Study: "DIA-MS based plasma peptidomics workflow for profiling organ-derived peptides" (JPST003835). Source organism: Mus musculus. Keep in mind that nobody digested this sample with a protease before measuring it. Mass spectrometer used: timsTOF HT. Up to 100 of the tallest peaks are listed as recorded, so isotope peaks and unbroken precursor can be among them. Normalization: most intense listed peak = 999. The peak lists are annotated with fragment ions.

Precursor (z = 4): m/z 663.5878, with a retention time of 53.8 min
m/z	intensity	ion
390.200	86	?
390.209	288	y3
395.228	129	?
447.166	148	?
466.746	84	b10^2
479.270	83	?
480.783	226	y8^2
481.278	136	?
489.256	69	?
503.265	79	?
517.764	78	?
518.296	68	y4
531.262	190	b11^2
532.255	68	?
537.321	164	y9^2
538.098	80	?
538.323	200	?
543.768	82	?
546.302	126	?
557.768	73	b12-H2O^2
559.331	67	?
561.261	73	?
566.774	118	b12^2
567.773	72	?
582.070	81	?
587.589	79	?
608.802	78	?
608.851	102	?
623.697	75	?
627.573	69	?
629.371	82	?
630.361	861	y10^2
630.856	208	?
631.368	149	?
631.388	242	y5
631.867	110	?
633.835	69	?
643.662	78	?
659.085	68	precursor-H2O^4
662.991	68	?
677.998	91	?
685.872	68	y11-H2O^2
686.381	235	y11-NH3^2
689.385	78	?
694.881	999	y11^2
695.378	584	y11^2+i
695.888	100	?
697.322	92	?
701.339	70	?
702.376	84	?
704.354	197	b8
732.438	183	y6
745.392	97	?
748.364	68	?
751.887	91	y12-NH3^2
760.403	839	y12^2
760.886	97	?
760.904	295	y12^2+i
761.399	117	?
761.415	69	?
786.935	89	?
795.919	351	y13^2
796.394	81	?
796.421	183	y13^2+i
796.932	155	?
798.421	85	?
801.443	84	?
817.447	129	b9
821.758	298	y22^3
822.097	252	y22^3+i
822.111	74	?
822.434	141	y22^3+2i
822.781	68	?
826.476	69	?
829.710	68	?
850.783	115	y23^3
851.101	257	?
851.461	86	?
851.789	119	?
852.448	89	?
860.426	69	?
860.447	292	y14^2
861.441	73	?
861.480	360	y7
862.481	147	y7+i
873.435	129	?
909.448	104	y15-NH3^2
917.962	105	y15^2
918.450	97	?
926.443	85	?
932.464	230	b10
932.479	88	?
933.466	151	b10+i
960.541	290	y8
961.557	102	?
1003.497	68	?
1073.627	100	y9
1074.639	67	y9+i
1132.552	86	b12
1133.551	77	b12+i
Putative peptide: TSATKGTGLDEAMEWLVETLKSRQ - 0.99
Mods: none; Chemical formula: C113H187N31O40S; Monoisotopic mass: 2650.3272 Da; Explained intensity: 62%; Bond coverage: 16 of 23; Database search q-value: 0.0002; From protein: ADP-ribosylation factor-like protein 1 (Arl1, P61211); Residues: 158-181